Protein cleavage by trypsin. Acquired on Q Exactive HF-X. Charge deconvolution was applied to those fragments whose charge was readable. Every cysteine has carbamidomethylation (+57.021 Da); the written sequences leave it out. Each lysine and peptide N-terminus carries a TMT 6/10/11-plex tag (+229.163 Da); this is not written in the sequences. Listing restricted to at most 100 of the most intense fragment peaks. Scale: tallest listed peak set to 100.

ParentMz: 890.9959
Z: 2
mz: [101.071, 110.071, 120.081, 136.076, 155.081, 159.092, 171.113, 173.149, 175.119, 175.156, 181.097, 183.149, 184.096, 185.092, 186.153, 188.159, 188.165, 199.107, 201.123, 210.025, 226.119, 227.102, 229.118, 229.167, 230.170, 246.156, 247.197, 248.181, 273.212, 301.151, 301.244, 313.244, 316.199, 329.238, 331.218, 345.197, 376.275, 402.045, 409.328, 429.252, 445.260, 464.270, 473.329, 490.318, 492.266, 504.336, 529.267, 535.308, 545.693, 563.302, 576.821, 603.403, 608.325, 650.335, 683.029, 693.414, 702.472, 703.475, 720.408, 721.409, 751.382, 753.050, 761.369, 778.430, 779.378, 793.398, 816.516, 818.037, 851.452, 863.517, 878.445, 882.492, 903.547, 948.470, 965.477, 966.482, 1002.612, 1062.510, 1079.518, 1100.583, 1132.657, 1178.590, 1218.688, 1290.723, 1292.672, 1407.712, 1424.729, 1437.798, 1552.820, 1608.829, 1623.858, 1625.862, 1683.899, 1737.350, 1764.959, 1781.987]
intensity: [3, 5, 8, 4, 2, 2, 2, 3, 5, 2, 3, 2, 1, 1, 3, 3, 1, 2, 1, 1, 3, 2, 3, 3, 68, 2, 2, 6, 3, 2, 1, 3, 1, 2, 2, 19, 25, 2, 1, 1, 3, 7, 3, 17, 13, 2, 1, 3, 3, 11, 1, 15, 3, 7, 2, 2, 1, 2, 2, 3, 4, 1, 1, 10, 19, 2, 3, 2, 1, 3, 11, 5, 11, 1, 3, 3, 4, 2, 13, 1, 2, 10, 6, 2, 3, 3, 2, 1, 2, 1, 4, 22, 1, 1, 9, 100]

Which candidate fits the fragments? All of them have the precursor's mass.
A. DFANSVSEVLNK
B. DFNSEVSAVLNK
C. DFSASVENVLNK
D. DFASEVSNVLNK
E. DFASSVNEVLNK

(D)

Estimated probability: 99%
Labelled peaks:
* 230.170 = whole tag
* 376.275 = y1+
* 779.378 = b5+
* 345.197 = b1+
* 490.318 = y2+
* 603.403 = y3+
* 492.266 = b2+
* 1079.518 = b8+
* 903.547 = y6+
* 563.302 = b3+
* 878.445 = b6+
* 1178.590 = b9+
* 120.081 = imm(F)
* 464.270 = a2+
* 650.335 = b4+
* 1218.688 = y9+
* 1002.612 = y7+
* 751.382 = a5+
* 816.516 = y5+
* 966.482 = b7+ isotope
* 535.308 = a3+
* 965.477 = b7+
* 301.151 = int. VSN
* 761.369 = b5-H2O+
* 702.472 = y4+